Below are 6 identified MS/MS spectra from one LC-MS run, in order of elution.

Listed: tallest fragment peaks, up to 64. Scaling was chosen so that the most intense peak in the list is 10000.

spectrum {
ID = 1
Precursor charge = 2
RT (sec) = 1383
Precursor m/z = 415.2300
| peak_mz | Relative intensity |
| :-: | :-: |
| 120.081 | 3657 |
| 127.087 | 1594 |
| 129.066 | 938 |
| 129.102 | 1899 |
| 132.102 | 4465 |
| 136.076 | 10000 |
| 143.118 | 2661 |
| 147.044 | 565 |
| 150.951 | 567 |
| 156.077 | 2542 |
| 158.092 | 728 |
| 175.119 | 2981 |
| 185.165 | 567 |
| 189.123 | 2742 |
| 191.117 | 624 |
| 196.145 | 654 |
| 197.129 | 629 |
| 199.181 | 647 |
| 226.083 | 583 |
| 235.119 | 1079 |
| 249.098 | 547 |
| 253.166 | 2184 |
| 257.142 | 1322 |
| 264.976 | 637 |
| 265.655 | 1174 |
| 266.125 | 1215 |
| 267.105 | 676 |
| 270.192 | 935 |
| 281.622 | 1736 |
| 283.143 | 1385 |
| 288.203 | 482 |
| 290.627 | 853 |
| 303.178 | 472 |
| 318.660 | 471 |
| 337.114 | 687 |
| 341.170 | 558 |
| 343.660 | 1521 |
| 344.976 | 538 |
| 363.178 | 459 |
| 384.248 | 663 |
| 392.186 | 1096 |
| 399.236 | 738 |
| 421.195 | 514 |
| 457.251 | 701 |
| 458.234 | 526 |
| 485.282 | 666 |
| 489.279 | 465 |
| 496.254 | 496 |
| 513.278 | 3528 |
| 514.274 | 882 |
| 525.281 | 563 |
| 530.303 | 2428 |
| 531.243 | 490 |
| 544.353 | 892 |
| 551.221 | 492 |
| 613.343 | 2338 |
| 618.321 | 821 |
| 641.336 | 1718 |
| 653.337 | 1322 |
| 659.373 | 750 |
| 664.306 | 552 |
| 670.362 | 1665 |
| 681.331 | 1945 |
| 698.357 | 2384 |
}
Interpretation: LRENQGL
Posterior probability: 0.98
Calculated mass: 828.4454 Da | Mass error: +0.1 ppm | Precursor neutral mass: 828.445 Da
Identified fragments: y1 132.102 | y2 189.123 | b2-NH3 253.166 | b4++ 257.142 | b2 270.192 | b6-NH3++ 341.170 | b3 399.236 | a4 485.282 | b4-NH3 496.254 | b4 513.278 | a5 613.343 | b5 641.336 | a6 670.362 | b6-NH3 681.331 | b6 698.357

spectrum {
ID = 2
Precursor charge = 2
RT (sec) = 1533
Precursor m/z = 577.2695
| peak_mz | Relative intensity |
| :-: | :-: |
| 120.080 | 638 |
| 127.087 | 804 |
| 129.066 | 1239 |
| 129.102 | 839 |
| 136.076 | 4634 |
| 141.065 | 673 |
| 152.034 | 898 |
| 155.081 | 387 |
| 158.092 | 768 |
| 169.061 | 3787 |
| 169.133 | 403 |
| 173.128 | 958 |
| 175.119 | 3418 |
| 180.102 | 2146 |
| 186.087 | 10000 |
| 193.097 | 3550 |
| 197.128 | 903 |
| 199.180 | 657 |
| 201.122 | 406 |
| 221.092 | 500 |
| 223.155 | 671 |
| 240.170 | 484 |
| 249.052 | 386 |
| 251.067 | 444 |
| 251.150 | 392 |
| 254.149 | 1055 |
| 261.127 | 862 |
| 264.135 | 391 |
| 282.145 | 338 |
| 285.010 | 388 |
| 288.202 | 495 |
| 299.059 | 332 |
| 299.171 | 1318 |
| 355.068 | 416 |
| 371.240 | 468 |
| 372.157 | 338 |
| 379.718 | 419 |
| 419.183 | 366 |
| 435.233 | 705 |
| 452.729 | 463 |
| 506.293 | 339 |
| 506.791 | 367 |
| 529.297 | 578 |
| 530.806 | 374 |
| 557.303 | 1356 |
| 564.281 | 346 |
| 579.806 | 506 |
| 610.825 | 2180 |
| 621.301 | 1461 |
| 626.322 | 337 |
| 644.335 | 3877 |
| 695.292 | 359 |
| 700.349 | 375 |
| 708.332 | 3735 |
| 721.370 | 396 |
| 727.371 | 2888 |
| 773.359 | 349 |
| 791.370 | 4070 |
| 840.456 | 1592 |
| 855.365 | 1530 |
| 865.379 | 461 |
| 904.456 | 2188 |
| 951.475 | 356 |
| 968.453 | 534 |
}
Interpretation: GQIM(ox)SGEM(ox)LR
Posterior probability: 0.99
Calculated mass: 1152.5267 Da | Mass error: -2.0 ppm | Precursor neutral mass: 1152.524 Da
Identified fragments: a2 158.092 | b2-NH3 169.061 | y1 175.119 | b2 186.087 | b3-NH3 282.145 | y2 288.202 | b3 299.171 | y3-CH4SO 371.240 | y7-H2O++ 419.183 | y3 435.233 | y5-CH4SO 557.303 | y4 564.281 | y5 621.301 | y6-CH4SO 644.335 | y6 708.332 | y7-CH4SO 791.370 | y7 855.365 | y8-CH4SO 904.456 | y8 968.453

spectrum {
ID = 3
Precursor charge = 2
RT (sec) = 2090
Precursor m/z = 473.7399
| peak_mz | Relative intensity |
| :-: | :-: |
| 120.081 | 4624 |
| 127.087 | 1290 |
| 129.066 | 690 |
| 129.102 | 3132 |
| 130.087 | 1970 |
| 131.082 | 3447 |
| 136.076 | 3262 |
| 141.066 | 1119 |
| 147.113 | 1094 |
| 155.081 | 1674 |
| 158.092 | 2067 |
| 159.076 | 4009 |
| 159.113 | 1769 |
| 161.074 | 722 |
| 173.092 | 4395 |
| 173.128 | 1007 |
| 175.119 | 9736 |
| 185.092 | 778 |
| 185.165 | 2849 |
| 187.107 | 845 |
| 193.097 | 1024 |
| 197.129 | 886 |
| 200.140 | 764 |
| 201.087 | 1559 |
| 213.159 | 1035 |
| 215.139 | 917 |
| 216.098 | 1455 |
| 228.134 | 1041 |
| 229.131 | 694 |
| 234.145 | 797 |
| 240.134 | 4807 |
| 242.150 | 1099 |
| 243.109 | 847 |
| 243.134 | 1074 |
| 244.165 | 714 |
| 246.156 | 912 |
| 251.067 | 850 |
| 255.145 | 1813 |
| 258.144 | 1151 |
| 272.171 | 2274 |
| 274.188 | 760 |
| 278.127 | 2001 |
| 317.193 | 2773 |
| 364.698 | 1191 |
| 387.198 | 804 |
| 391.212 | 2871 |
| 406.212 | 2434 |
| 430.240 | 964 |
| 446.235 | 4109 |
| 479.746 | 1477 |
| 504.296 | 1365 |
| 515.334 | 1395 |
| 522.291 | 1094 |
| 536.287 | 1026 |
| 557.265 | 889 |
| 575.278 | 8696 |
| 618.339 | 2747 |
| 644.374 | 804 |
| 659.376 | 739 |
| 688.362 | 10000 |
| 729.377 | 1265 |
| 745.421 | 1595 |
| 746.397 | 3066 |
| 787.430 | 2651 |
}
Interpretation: AEQNILCR
Posterior probability: 0.90
Precursor neutral mass: 945.465 Da
Identified fragments: y1-NH3 158.092 | a2 173.092 | y1 175.119 | b2 201.087 | y2 278.127 | y3 391.212 | y4 504.296 | y5 618.339 | y6-NH3 729.377 | y6 746.397
Likely interfering peptide: ASVLEEAAR (2+), giving b2 159.076 | y2 246.156 | b3 258.144 | y3 317.193 | y4 446.235 | y5 575.278 | y6 688.362 | y7 787.430

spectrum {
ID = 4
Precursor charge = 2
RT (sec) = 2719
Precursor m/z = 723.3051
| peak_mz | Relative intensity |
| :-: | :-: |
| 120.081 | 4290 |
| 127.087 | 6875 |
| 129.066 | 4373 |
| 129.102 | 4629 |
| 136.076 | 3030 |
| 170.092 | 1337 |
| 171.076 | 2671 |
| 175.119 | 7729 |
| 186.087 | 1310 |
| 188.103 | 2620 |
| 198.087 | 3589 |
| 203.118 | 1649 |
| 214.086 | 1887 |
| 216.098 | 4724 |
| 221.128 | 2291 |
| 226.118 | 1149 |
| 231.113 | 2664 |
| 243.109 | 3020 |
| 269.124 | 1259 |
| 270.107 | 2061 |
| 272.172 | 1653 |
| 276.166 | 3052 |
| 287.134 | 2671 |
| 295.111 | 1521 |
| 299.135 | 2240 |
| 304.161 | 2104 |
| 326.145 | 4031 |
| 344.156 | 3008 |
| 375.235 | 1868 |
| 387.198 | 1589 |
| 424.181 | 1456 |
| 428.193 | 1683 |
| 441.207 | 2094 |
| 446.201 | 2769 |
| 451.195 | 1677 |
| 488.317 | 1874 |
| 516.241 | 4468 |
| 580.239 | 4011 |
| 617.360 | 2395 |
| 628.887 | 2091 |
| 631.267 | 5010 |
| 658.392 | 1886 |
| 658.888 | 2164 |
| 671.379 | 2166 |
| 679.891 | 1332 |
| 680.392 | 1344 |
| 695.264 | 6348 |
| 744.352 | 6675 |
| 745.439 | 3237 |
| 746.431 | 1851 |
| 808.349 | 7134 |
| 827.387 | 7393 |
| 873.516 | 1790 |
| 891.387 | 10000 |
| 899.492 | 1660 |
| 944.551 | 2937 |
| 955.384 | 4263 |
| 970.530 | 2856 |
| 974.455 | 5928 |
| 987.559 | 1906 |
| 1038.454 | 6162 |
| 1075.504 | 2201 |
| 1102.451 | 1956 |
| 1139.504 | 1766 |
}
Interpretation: GANTFM(ox)LDEM(ox)ER
Posterior probability: 0.99
Calculated mass: 1444.5963 Da | Mass error: -0.4 ppm | Precursor neutral mass: 1444.596 Da
Identified fragments: F immonium 120.081 | b2 129.066 | y1 175.119 | b3 243.109 | y2-NH3 287.134 | y2 304.161 | b4-H2O 326.145 | b4 344.156 | y3-CH4SO 387.198 | y3 451.195 | y4-CH4SO 516.241 | y4 580.239 | y5-CH4SO 631.267 | y5 695.264 | y6-CH4SO 744.352 | y6 808.349 | y7-CH4SO 891.387 | y7 955.384 | y8-CH4SO 1038.454 | y8 1102.451 | y9-CH4SO 1139.504

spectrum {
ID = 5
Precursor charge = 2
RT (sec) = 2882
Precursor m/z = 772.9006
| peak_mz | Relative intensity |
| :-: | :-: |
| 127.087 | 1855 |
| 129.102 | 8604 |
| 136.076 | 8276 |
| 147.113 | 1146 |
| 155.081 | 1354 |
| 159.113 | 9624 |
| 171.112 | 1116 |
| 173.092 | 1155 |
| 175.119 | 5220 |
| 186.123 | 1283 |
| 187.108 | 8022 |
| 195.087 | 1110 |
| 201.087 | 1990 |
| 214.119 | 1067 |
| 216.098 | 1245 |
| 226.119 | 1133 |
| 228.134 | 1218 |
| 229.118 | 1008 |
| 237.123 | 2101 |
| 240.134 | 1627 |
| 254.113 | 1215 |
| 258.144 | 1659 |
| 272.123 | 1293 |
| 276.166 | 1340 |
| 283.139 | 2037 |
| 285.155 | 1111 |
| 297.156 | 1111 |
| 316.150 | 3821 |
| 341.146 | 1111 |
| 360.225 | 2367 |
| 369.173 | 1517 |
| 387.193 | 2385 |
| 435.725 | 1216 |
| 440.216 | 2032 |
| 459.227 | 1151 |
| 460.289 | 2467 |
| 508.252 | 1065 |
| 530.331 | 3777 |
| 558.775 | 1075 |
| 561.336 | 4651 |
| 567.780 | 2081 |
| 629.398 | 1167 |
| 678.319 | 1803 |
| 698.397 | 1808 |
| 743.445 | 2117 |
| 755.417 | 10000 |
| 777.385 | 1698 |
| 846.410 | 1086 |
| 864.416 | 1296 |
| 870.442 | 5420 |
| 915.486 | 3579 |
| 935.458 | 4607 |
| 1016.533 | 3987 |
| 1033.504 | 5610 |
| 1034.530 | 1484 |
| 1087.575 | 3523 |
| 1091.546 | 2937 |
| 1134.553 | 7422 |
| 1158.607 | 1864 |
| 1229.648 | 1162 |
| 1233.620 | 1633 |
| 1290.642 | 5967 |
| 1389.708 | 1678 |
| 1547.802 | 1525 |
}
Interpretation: SVEAAATGDNVGLNVK
Posterior probability: 0.99
Calculated mass: 1543.7842 Da | Mass error: +1.6 ppm | Precursor neutral mass: 1543.787 Da
Identified fragments: y1-H2O 129.102 | y1 147.113 | a2 159.113 | b2 187.108 | internal-AAA 214.119 | internal-EAA-H2O 254.113 | internal-EAA 272.123 | internal-GLN 285.155 | b3 316.150 | y3 360.225 | b4-H2O 369.173 | b4 387.193 | b5-H2O 440.216 | y5 530.331 | y6 629.398 | y7 743.445 | y9 915.486 | y10 1016.533 | y11 1087.575 | y12 1158.607 | y13 1229.648

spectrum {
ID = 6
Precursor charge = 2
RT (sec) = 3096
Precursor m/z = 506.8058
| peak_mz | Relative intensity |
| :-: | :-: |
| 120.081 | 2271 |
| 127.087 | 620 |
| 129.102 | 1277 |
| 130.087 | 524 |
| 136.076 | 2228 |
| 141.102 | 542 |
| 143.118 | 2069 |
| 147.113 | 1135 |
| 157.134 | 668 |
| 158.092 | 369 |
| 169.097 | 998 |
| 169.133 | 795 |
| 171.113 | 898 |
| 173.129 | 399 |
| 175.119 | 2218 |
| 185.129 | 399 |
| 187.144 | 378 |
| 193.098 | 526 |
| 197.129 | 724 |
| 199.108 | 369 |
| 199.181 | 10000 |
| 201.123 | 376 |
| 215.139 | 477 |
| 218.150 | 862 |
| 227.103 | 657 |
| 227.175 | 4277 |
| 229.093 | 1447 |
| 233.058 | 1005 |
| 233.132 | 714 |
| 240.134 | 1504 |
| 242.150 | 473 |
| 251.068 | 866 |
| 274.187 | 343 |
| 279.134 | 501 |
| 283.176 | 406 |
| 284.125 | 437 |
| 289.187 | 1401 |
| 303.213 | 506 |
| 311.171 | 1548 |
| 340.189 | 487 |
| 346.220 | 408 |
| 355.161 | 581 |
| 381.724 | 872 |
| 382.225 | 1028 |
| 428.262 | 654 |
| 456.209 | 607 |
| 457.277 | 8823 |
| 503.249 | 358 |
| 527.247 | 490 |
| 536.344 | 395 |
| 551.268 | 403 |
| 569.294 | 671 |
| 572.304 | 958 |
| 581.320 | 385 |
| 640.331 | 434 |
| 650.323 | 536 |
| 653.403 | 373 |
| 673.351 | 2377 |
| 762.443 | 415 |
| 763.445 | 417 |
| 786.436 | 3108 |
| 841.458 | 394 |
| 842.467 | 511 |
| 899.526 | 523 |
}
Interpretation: LLLTDPAAAK
Posterior probability: 0.99
Calculated mass: 1011.5964 Da | Mass error: +0.6 ppm | Precursor neutral mass: 1011.597 Da
Identified fragments: y1-H2O 129.102 | y1-NH3 130.087 | internal-PA-CO 141.102 | y1 147.113 | internal-PA 169.097 | internal-LT-CO 187.144 | internal-LT-H2O 197.129 | a2 199.181 | y2-NH3 201.123 | internal-LT 215.139 | y2 218.150 | b2 227.175 | internal-PAA 240.134 | internal-DPA 284.125 | y3 289.187 | internal-PAAA 311.171 | internal-DPAA 355.161 | y5 457.277 | y6 572.304 | y7 673.351 | y8 786.436 | y9 899.526

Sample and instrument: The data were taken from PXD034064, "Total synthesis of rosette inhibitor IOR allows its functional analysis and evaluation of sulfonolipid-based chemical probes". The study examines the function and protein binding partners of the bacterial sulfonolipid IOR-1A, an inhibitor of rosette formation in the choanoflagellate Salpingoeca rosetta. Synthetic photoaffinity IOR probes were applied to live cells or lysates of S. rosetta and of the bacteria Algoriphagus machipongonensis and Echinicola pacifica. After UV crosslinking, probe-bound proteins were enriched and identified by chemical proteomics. Protease used: trypsin.